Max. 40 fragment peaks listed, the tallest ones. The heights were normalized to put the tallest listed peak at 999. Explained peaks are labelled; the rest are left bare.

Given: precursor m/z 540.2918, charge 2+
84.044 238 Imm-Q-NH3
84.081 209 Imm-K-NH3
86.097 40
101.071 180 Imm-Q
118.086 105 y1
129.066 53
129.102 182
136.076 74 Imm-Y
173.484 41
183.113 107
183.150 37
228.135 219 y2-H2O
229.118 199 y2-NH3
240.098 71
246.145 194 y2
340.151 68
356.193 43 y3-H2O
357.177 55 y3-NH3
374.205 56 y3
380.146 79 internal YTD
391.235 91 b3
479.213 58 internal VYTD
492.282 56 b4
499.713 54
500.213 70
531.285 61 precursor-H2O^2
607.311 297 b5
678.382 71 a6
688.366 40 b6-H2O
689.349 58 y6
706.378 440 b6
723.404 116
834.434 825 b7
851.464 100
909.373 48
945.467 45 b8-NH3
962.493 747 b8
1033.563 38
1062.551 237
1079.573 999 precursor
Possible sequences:
- KVYTDVQQV	99%
Formula: C48H78N12O16
Theoretical neutral mass: 1078.5659 Da
Precursor mass error: +2.9 ppm
Intensity explained: 81%
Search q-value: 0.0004
Protein match: Tubulin--tyrosine ligase-like protein 12 (TTLL12, Q14166)
Species: Homo sapiens
Observed mass: 1078.569 Da
Stretches of unproven order: K1-Y3

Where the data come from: The sample was obtained from Homo sapiens. Experimental condition: run type: fraction series; strain: SK-N-MC expressing HLA-A*02:01; material: cells; health: Ewing sarcoma; treatment: untreated; extract: HLA class I peptides (bb7.2 immunoprecipitation); fraction: 2. Protease digestion: not performed. Acquisition instrument: Orbitrap Fusion.